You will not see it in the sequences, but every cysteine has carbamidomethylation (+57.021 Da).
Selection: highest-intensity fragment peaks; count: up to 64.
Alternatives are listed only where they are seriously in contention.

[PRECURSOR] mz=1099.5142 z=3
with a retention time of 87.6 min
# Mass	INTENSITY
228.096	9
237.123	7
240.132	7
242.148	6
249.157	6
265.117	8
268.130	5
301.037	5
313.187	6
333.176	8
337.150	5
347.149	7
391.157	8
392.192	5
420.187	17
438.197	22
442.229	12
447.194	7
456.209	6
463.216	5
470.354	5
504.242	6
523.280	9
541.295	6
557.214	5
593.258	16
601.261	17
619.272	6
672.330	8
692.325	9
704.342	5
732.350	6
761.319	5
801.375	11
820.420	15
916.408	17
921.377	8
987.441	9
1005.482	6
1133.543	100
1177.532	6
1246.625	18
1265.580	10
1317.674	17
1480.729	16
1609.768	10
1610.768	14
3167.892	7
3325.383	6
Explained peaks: y3 +DAK at 333.176 | y5 +ME at 593.258 | y6 +V at 692.325 | y7 +K at 820.420 | y10 +PTD at 1133.543 | y11 +I at 1246.625 | y12 +A at 1317.674 | y13 +Y at 1480.729 | y14 +E at 1609.768 | y22-NH3 2+ at 1265.580 | b3-H2O at 268.130 | b5-H2O at 456.209 | b6-H2O at 619.272 | b7-H2O at 732.350 | internal TY-CO at 237.123 | internal IQ at 242.148 | internal TY at 265.117 | internal IQA at 313.187 | internal PTDK at 442.229 | internal PTDKV at 541.295 | y14 13C at 1610.768
Candidates, best first: {"EVGSTYIQAYTSCNIEYAIPTDKVMEDAK": 0.90}
Monoisotopic mass: 3295.5265 Da; Mass error: -1.7 ppm; Backbone bonds with an ion: 9 of 28; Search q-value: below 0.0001; Protein match: 2-oxoacid:ferredoxin oxidoreductase, beta subunit (forB, A0A0K2G8D4); Species: Nitrospira moscoviensis; Order not shown by the fragments: E1-I15, P20-D22, M25-E26, D27-K29

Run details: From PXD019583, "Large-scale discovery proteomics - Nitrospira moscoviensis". Sampled organism(s): Nitrospira moscoviensis. The sample: run type: fraction series; strain: M-1; genome: NZ_CP011801.1; material: cells; medium: NOB mineral salts medium with nitrite; setting: membrane bioreactor, steady state; extract: soluble protein fraction, high pH reversed-phase fractionated; fraction: high pH fraction 8. Digested with trypsin. The experiment used Q Exactive as its mass spectrometer.